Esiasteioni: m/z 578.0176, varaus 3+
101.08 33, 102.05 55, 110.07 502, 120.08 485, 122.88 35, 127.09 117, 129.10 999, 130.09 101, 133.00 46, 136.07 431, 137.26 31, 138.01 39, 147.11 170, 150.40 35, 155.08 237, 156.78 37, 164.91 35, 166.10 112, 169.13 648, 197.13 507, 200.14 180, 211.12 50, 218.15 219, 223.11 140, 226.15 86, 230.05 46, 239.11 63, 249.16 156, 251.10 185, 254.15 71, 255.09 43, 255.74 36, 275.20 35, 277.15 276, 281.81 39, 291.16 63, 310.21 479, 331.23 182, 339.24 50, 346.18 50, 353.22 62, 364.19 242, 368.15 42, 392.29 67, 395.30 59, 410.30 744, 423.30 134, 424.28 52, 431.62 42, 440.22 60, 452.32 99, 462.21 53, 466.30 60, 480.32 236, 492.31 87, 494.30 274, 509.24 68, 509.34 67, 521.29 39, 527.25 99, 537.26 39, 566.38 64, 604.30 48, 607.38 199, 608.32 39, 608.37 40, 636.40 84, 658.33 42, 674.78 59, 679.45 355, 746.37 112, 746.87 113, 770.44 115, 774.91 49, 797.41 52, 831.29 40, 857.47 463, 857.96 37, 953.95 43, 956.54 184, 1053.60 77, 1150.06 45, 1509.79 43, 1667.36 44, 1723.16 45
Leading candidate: AKPVLLGPVSYLYLAK
Estimated confidence: 99%
Modifications: none
Formula: C85H138N18O20
Calculated mass: 1731.0335 Da
Mass error: -1.4 ppm
Matched intensity: 45%
Cleavages seen: 11 of 15
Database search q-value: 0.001
Neutral mass: 1731.031 Da
Residues the ladder does not order: A1-K2, P3-L5, L6-G7
Labelled peaks: y1-H2O+ 129.10; y1-NH3+ 130.09; imm. Y 136.07; y1+ 147.11; b2+ 200.14; y2+ 218.15; internal-GPV 254.15; internal-PVL 310.21; y3+ 331.23; internal-SYL 364.19; internal-PVLL 423.30; internal-YLY 440.22; internal-PVLLG 480.32; b5-NH3+ 492.31; y4+ 494.30; b5+ 509.34; internal-SYLY 527.25; y5+ 607.38; b7+ 679.45; y6+ 770.44; y7+ 857.47; y8+ 956.54; y9+ 1053.60

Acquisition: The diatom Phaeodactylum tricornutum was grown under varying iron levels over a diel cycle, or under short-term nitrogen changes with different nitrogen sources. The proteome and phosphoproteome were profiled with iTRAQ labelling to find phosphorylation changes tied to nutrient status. Protease: trypsin. Instrument for these spectra: LTQ Orbitrap Velos.